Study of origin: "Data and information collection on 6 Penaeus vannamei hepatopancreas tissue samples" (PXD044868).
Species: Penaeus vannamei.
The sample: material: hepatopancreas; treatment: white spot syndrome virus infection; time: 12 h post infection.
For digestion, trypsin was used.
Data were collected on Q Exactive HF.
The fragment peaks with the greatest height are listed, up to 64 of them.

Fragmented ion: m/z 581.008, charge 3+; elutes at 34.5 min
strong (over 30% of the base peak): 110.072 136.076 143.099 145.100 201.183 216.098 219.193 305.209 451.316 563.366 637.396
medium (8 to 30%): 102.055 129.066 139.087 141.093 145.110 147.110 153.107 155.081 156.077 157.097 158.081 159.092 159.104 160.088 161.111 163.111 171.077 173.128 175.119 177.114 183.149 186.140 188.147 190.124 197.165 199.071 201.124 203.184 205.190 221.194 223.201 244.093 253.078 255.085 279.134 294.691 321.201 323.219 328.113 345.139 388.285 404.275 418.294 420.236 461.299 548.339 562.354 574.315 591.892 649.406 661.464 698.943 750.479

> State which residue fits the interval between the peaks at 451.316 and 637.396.
Peak-to-peak difference 186.080; matches tryptophan (W), residue mass 186.079.

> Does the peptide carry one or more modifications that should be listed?
Yes. Present: an iTRAQ 8-plex tag on K6 and an iTRAQ 8-plex tag on K9.

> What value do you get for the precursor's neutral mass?
In daltons, 1740.002, from (m/z − 1.00728) × 3.

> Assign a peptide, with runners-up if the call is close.
* TNEVDK(+304.21)LWK(+304.21)	0.99

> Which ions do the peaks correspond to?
{"102.055": "Imm-E", "159.092": "Imm-W", "199.071": "b2-NH3", "216.098": "b2", "305.209": "whole tag", "328.113": "b3-NH3", "345.139": "b3", "451.316": "y1", "591.892": "y4 2+", "637.396": "y2", "649.406": "y5 2+", "698.943": "y6 2+", "750.479": "y3"}